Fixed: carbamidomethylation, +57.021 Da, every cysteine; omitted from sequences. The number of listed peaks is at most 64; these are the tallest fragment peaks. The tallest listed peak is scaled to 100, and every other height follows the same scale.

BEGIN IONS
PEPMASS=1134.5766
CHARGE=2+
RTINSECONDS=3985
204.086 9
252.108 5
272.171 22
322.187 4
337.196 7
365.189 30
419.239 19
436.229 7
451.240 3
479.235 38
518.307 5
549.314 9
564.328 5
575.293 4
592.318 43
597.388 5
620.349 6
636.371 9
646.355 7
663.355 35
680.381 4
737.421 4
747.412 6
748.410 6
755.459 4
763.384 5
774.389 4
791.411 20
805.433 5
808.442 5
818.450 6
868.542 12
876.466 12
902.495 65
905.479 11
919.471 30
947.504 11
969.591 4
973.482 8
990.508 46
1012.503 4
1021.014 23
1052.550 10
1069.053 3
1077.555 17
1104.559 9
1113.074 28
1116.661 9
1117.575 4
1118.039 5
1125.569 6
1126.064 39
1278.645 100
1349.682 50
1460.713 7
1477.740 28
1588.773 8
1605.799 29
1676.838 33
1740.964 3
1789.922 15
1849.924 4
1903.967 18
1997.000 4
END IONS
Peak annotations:
272.171,y2
419.239,y3
518.307,y4
747.412,y6
818.450,y7
905.479,y8
1052.550,y9
1278.645,y11
1349.682,y12
1477.740,y13
1605.799,y14
1676.838,y15
1789.922,y16
1903.967,y17
1021.014,y18^2
1077.555,y19^2
365.189,b3
479.235,b4
592.318,b5
663.355,b6
791.411,b7
919.471,b8
990.508,b9
1849.924,b17
1460.713,y13-NH3
1588.773,y14-NH3
1012.503,y18-NH3^2
575.293,b5-NH3
774.389,b7-NH3
973.482,b9-NH3
337.196,a3
451.240,a4
1125.569,parent-H2O^2
1126.064,parent-NH3^2
252.108,internal HN
436.229,internal HNLA
Potential peptides:
#1 (+43.01)-ALHNLAQQAPEFSATQVFPR, confident, 99%
Modified residues: carbamylation on the N-terminus | Formula: C101H154N30O30 | Backbone bonds with an ion: 16 of 19 | Protein: Tubulin-specific chaperone D (TBCD, Q9BTW9) | Residues: 586-605 | Taxon: Homo sapiens | Observed mass: 2267.139 Da

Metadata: The analysed material came from Homo sapiens. Sample conditions: strain: BT-474; material: cultured breast cancer cells; extract: full proteome, hydrophilic strong anion exchange fractionation; fraction: 4. The sample was digested using trypsin. Fragmentation method: HCD.